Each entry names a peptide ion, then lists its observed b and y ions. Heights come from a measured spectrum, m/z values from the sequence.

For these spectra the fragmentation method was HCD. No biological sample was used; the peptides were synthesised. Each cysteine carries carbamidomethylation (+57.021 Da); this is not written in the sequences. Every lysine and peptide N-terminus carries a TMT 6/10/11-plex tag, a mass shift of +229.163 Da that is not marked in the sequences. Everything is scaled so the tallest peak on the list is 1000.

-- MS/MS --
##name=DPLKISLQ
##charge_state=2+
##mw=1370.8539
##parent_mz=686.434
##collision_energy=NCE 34
- (147.08, 100) <y1+>
- (260.16, 40) <y2+>
- (345.20, 1000) <b1+>
- (442.25, 20) <b2+>
- (456.80, 310) <b4++>
- (513.34, 300) <b5++>
- (514.34, 50) <y7++>
- (555.33, 50) <b3+>
- (556.86, 600) <b6++>
- (613.40, 490) <b7++>
- (817.53, 50) <y5+>
- (912.59, 30) <b4+>
- (930.62, 10) <y6+>
- (1025.68, 20) <b5+>
- (1027.67, 410) <y7+>
- (1112.71, 10) <b6+>

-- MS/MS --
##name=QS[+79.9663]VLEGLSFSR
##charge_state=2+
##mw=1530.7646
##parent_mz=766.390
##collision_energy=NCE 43
- (175.12, 1000) <y1+>
- (262.15, 300) <y2+>
- (358.23, 690) <b1+>
- (409.22, 150) <y3+>
- (496.25, 160) <y4+>
- (609.34, 40) <y5+>
- (666.36, 550) <y6+>
- (795.40, 120) <y7+>
- (866.42, 40) <b5+>
- (908.48, 110) <y8+>
- (1007.55, 150) <y9+>

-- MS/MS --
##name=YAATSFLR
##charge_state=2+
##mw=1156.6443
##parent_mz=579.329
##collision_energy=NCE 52
- (175.12, 1000) <y1+>
- (288.20, 110) <y2+>
- (393.23, 580) <b1+>
- (435.27, 50) <y3+>
- (464.27, 650) <b2+>
- (522.30, 50) <y4+>
- (535.31, 580) <b3+>
- (623.35, 20) <y5+>
- (636.36, 290) <b4+>
- (694.39, 30) <y6+>
- (723.39, 130) <b5+>
- (765.43, 40) <y7+>

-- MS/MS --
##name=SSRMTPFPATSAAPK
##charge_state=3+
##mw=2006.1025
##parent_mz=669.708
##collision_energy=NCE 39
- (237.17, 120) <y2++>
- (280.67, 70) <b3++>
- (317.20, 80) <b1+>
- (346.19, 10) <b4++>
- (376.28, 240) <y1+>
- (396.72, 60) <b5++>
- (404.23, 10) <b2+>
- (445.24, 30) <b6++>
- (473.33, 1000) <y2+>
- (486.29, 10) <y8++>
- (518.78, 160) <b7++>
- (544.37, 200) <y3+>
- (560.34, 20) <b3+>
- (567.30, 140) <b8++>
- (602.82, 130) <b9++>
- (615.40, 90) <y4+>
- (653.34, 110) <b10++>
- (696.86, 150) <b11++>
- (702.43, 110) <y5+>
- (732.38, 110) <b12++>
- (767.90, 50) <b13++>
- (792.42, 20) <b5+>
- (803.48, 70) <y6+>
- (874.52, 50) <y7+>
- (889.48, 20) <b6+>
- (971.57, 50) <y8+>
- (1036.54, 70) <b7+>
- (1534.79, 10) <b13+>

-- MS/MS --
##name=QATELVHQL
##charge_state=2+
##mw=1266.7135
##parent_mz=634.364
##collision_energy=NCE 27
- (260.16, 160) <y2+>
- (358.23, 30) <b1+>
- (397.22, 420) <y3+>
- (429.27, 20) <b2+>
- (496.29, 40) <y4+>
- (504.79, 600) <b7++>
- (530.31, 20) <b3+>
- (568.82, 1000) <b8++>
- (609.37, 30) <y5+>
- (659.36, 140) <b4+>
- (772.44, 240) <b5+>
- (871.51, 640) <b6+>
- (1008.57, 130) <b7+>

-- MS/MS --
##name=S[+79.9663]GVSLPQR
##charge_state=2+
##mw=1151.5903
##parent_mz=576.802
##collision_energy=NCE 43
- (175.12, 1000) <y1+>
- (303.18, 50) <y2+>
- (397.17, 140) <b1+>
- (400.23, 510) <y3+>
- (454.19, 20) <b2+>
- (513.31, 140) <y4+>
- (553.26, 130) <b3+>
- (600.35, 250) <y5+>
- (640.29, 40) <b4+>
- (699.41, 70) <y6+>
- (756.44, 220) <y7+>

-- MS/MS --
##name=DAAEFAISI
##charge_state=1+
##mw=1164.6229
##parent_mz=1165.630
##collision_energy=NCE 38
- (219.13, 10) <y2+>
- (345.20, 360) <b1+>
- (416.23, 350) <b2+>
- (487.27, 440) <b3+>
- (616.31, 1000) <b4+>
- (763.38, 670) <b5+>
- (834.42, 440) <b6+>
- (947.50, 60) <b7+>
- (1034.54, 20) <b8+>

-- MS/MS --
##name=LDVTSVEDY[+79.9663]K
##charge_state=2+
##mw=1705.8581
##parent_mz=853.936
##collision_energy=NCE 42
- (343.25, 240) <b1+>
- (376.28, 190) <y1+>
- (458.28, 1000) <b2+>
- (557.35, 180) <b3+>
- (619.31, 230) <y2+>
- (658.40, 150) <b4+>
- (734.33, 80) <y3+>
- (745.43, 150) <b5+>
- (844.50, 40) <b6+>
- (863.37, 20) <y4+>
- (962.44, 10) <y5+>
- (973.54, 40) <b7+>
- (1049.48, 30) <y6+>
- (1088.57, 70) <b8+>
- (1150.52, 20) <y7+>
- (1249.59, 20) <y8+>

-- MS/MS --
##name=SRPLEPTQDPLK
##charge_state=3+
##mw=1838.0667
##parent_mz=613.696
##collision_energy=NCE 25
- (293.71, 50) <y3++>
- (342.22, 10) <b4++>
- (351.22, 10) <y4++>
- (376.28, 60) <y1+>
- (406.75, 160) <b5++>
- (455.27, 10) <b6++>
- (489.36, 30) <y2+>
- (505.80, 40) <b7++>
- (514.30, 40) <y7++>
- (569.82, 70) <b8++>
- (578.82, 30) <y8++>
- (586.41, 560) <y3+>
- (627.34, 1000) <b9++>
- (675.86, 10) <b10++>
- (701.44, 60) <y4+>
- (732.41, 30) <b11++>
- (812.48, 40) <b5+>
- (829.50, 20) <y5+>
- (1010.58, 10) <b7+>
- (1027.60, 50) <y7+>
- (1253.67, 30) <b9+>

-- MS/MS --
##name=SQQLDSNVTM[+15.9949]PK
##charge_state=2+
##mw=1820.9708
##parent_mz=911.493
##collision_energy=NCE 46
- (317.20, 550) <b1+>
- (376.28, 410) <y1+>
- (445.26, 620) <b2+>
- (473.33, 1000) <y2+>
- (573.32, 760) <b3+>
- (686.40, 230) <b4+>
- (801.43, 750) <b5+>
- (888.46, 210) <b6+>
- (1002.51, 410) <b7+>
- (1101.57, 80) <b8+>
- (1202.62, 40) <b9+>

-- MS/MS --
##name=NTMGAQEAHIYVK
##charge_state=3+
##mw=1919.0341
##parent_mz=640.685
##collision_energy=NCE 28
- (376.28, 294) <y1+>
- (444.78, 294) <y5++>
- (475.34, 177) <y2+>
- (480.30, 118) <y6++>
- (585.28, 1000) <b9++>
- (638.41, 1000) <y3+>
- (641.82, 588) <b10++>
- (704.36, 59) <b5+>
- (723.36, 177) <b11++>
- (751.49, 353) <y4+>
- (772.89, 59) <b12++>
- (832.42, 59) <b6+>
- (888.55, 118) <y5+>
- (961.46, 118) <b7+>
- (1032.50, 353) <b8+>

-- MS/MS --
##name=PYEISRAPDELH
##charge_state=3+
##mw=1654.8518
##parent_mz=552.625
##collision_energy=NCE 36
- (156.08, 1000) <y1+>
- (269.16, 90) <y2+>
- (305.65, 10) <y5++>
- (398.20, 20) <y3+>
- (488.28, 60) <b6++>
- (490.29, 30) <b2+>
- (519.27, 10) <y9++>
- (523.80, 20) <b7++>
- (572.32, 40) <b8++>
- (610.28, 20) <y5+>
- (619.33, 90) <b3+>
- (629.84, 500) <b9++>
- (694.36, 620) <b10++>
- (732.41, 30) <b4+>
- (750.90, 120) <b11++>
- (819.45, 10) <b5+>

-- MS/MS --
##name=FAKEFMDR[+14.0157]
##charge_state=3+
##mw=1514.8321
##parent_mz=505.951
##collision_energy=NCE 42
- (189.13, 1000) <y1+>
- (304.16, 30) <y2+>
- (377.24, 140) <b1+>
- (403.27, 80) <b3++>
- (435.20, 40) <y3+>
- (448.28, 90) <b2+>
- (467.79, 210) <b4++>
- (534.79, 20) <y6++>
- (541.33, 120) <b5++>
- (570.31, 100) <y7++>
- (582.27, 110) <y4+>
- (606.85, 30) <b6++>
- (664.36, 90) <b7++>
- (711.31, 60) <y5+>

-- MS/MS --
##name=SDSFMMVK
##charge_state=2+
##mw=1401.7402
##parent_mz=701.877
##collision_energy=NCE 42
- (317.20, 280) <b1+>
- (376.28, 980) <y1+>
- (432.23, 1000) <b2+>
- (475.34, 370) <y2+>
- (519.26, 430) <b3+>
- (606.38, 240) <y3+>
- (666.33, 570) <b4+>
- (737.43, 140) <y4+>
- (797.37, 590) <b5+>
- (884.49, 50) <y5+>
- (928.41, 330) <b6+>
- (971.53, 100) <y6+>
- (1027.48, 100) <b7+>
- (1086.55, 30) <y7+>